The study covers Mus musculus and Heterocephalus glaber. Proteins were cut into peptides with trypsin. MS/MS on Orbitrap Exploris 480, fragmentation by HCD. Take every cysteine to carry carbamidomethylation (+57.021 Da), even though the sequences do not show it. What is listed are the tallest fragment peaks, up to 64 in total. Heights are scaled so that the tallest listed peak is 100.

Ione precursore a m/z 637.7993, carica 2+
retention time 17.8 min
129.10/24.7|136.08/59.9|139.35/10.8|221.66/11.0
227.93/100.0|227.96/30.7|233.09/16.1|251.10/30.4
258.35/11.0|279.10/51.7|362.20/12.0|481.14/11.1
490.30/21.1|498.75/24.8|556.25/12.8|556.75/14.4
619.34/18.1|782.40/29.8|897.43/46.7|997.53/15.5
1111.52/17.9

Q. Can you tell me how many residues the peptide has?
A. 10 residues.

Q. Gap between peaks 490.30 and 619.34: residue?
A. Between the peaks lies a gap of 129.04, matching glutamate (E), for which the residue mass is 129.04.

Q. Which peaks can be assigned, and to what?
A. y1-H2O at 129.10 | Y immonium at 136.08 | a2 at 251.10 | b2 at 279.10 | y3 at 362.20 | y4 at 490.30 | y8²⁺ at 498.75 | y5 at 619.34 | y6 at 782.40 | y7 at 897.43 | y9 at 1111.52

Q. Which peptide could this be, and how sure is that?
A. YDVDYEKNTK 99%

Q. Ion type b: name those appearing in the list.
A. b2.

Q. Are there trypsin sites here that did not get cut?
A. The missed-cleavage count is 1, with no cut after K7.

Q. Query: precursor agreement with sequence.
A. +1.1 ppm, based on a calculated m/z of 637.7986.

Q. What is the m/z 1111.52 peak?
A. m/z 1111.52 = y9; the last 9 residues (DVDYEKNTK), charge 1+.